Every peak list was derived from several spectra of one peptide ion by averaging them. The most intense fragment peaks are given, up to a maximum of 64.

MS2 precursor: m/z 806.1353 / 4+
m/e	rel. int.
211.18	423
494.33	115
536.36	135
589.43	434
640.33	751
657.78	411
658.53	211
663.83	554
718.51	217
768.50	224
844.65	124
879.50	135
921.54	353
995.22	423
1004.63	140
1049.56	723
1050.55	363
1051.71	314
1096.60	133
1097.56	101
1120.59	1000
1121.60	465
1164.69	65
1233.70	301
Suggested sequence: PLEGNEQQAEQTKPHETAIAEDSENTNLK
Confidence: 0.90
Modified residues: none
Formula: C133H213N39O54
Share of listed intensity explained: 79%
Bond coverage: 8 of 28
Order not shown by the fragments: P1-L2, E3-E10, Q11-H15, E16-A18, E21-S23, N25-K29
Peak labels: [(211.18, "b2"), (494.33, "b5-NH3"), (589.43, "y5"), (640.33, "b6 or b17³⁺"), (663.83, "b18³⁺"), (718.51, "y6"), (844.65, "b15²⁺"), (879.50, "b8-NH3"), (995.22, "b18²⁺"), (1004.63, "y27³⁺"), (1049.56, "y9"), (1050.55, "y9 isotope"), (1096.60, "b10"), (1097.56, "b10 isotope"), (1120.59, "y10"), (1121.60, "y10 isotope"), (1233.70, "y11")]

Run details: Material from Zea mays was analysed. Fragmentation was done with HCD. MS2 resolution: low (0.5 m/z tolerance).